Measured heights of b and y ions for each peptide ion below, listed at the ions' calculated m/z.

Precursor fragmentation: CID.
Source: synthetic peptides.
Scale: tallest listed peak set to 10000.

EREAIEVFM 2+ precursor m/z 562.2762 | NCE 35
286.151(200) = b2
297.127(7402) = y2
300.161(600) = b5²⁺
364.682(200) = b6²⁺
396.195(1000) = y3
414.217(1500) = b7²⁺
415.194(600) = b3
486.231(300) = b4
487.751(9199) = b8²⁺
497.755(600) = y8²⁺
525.238(2200) = y4
599.315(2600) = b5
638.322(300) = y5
709.359(100) = y6
728.357(1801) = b6
827.426(10000) = b7
838.401(100) = y7
974.494(4399) = b8

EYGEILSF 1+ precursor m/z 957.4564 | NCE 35
350.135(700) = b3
479.177(1801) = b4
592.261(4399) = b5
608.329(400) = y5
665.350(300) = y6
705.345(10000) = b6
792.377(8701) = b7

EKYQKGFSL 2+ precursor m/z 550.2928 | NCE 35
219.134(2283) = y2
258.145(761) = b2
276.163(217) = y5²⁺
339.184(217) = b5²⁺
340.192(217) = y6²⁺
366.202(326) = y3
421.208(2283) = b3
421.724(761) = y7²⁺
423.224(870) = y4
441.229(435) = b7²⁺
484.745(4783) = b8²⁺
485.771(5327) = y8²⁺
677.362(1305) = b5
679.377(2717) = y6
734.383(217) = b6
842.441(10000) = y7
881.452(1631) = b7
968.484(761) = b8
970.536(217) = y8

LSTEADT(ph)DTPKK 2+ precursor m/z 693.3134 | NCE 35
201.123(300) = b2
275.208(800) = y2
372.261(4900) = y3
385.178(200) = y6²⁺
431.214(800) = b4
442.692(200) = y7²⁺
473.308(7100) = y4
478.210(400) = y8²⁺
502.251(900) = b5
542.732(600) = y9²⁺
588.335(4800) = y5
593.255(10000) = y10²⁺
617.278(3501) = b6
620.261(1400) = b11²⁺
636.771(5801) = y11²⁺
769.349(3401) = y6
798.292(700) = b7
884.376(3301) = y7
913.319(3401) = b8
955.413(5298) = y8
1014.366(2500) = b9
1084.456(1100) = y9
1111.419(300) = b10
1185.504(1000) = y10
1239.514(1300) = b11

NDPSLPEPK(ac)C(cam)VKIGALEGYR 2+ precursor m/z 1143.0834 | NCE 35
395.204(100) = y3
524.246(100) = y4
765.389(300) = y7
766.916(400) = y13²⁺
878.473(200) = y8
879.964(1400) = y15²⁺
881.464(200) = b16²⁺
936.506(200) = y16²⁺
1006.568(100) = y9
1020.500(100) = b9
1028.548(10000) = y18²⁺
1532.825(600) = y13
1758.921(400) = y15

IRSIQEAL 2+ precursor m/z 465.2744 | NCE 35
132.102(100) = y1
203.139(700) = y2
270.192(400) = b2
299.687(200) = b5²⁺
332.182(700) = y3
357.224(100) = b3
364.208(600) = b6²⁺
399.727(10000) = b7²⁺
408.732(1100) = y7²⁺
470.309(200) = b4
598.367(1500) = b5
660.356(300) = y6
727.410(1400) = b6
798.447(3000) = b7
816.457(200) = y7

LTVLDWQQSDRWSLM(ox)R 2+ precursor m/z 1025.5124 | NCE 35
754.857(10000) = y11²⁺
864.451(3333) = y6
984.515(6665) = b8
1186.574(2222) = b10

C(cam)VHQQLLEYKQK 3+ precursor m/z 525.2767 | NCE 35
199.086(104) = b3²⁺
260.106(938) = b2
263.116(208) = b4²⁺
275.171(833) = y2
283.668(1666) = y4²⁺
327.145(1562) = b5²⁺
348.190(521) = y5²⁺
383.687(2708) = b6²⁺
397.165(1250) = b3
403.266(1146) = y3
404.732(1875) = y6²⁺
440.229(1250) = b7²⁺
461.274(1042) = y7²⁺
504.750(938) = b8²⁺
566.330(4895) = y4
586.282(521) = b9²⁺
589.332(1666) = y9²⁺
650.329(625) = b10²⁺
653.282(3438) = b5
657.862(9897) = y10²⁺
695.372(10000) = y5
707.396(729) = y11²⁺
714.359(2291) = b11²⁺
766.366(4480) = b6
808.456(5103) = y6
879.451(1042) = b7
921.540(729) = y7
1008.493(833) = b8
1049.599(208) = y8
1171.556(312) = b9
1299.651(104) = b10

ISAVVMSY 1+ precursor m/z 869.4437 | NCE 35
269.113(700) = y2
272.160(600) = b3
371.229(2300) = b4
400.154(400) = y3
470.297(5000) = b5
499.222(3201) = y4
598.291(1100) = y5
601.338(6201) = b6
669.328(1700) = y6
688.370(10000) = b7
756.360(200) = y7

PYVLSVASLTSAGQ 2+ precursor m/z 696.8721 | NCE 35
204.098(700) = y2
261.123(600) = b2
275.135(900) = y3
360.192(1700) = b3
362.167(3301) = y4
463.215(10000) = y5
473.276(1899) = b4
560.308(1500) = b5
576.299(7900) = y6
659.376(5298) = b6
663.331(7100) = y7
730.413(4299) = b7
734.368(8301) = y8
817.445(5298) = b8
833.436(1700) = y9
920.468(3401) = y10
930.529(7500) = b9
1031.577(6401) = b10
1033.552(2700) = y11
1118.609(900) = b11
1189.646(2000) = b12
1246.668(1100) = b13

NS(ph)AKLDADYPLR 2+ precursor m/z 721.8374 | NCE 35
385.256(1200) = y3
481.181(200) = b4
529.713(200) = b9²⁺
545.798(1100) = y9²⁺
548.319(10000) = y4
581.317(2500) = y10²⁺
594.265(400) = b5
634.782(100) = b11²⁺
663.346(500) = y5
664.816(8301) = y11²⁺
709.292(500) = b6
734.383(1300) = y6
780.329(400) = b7
849.410(1600) = y7
895.356(2400) = b8
962.494(2300) = y8
1058.419(300) = b9
1090.589(600) = y9
1268.556(100) = b11

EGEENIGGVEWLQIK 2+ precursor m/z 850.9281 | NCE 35
260.197(200) = y2
316.114(200) = b3
388.255(700) = y3
445.157(100) = b4
501.340(1100) = y4
559.199(400) = b5
628.854(200) = y11²⁺
672.284(1700) = b6
687.419(1899) = y5
693.375(700) = y12²⁺
729.305(300) = b7
757.896(100) = y13²⁺
786.326(300) = b8
816.461(3401) = y6
885.395(600) = b9
915.530(800) = y7
972.551(2100) = y8
1014.437(700) = b10
1029.573(10000) = y9
1142.657(1300) = y10
1200.517(500) = b11
1256.700(800) = y11
1313.601(600) = b12
1385.742(300) = y12
1441.659(500) = b13
1554.743(600) = b14

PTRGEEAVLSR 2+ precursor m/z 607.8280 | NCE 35
175.119(638) = y1
199.108(425) = b2
262.151(745) = y2
271.140(106) = b5²⁺
273.174(425) = y5²⁺
335.661(213) = b6²⁺
337.695(213) = y6²⁺
355.209(1595) = b3
371.180(745) = b7²⁺
375.235(1383) = y3
412.230(425) = b4
420.714(851) = b8²⁺
430.727(106) = y8²⁺
474.303(1064) = y4
477.256(213) = b9²⁺
508.778(2234) = y9²⁺
520.772(319) = b10²⁺
541.273(3403) = b5
545.341(7129) = y5
559.302(2446) = y10²⁺
670.315(4468) = b6
674.383(4468) = y6
741.353(2446) = b7
803.426(1064) = y7
840.421(5107) = b8
860.447(10000) = y8
953.505(3511) = b9
1040.537(2446) = b10

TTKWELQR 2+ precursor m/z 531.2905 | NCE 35
175.119(400) = y1
203.103(300) = b2
303.178(300) = y2
331.198(400) = b3
416.262(1400) = y3
430.243(8501) = y6²⁺
444.235(100) = b7²⁺
480.767(1600) = y7²⁺
517.277(1300) = b4
545.304(3101) = y4
646.320(600) = b5
731.383(10000) = y5
759.404(200) = b6
859.478(1500) = y6
887.462(300) = b7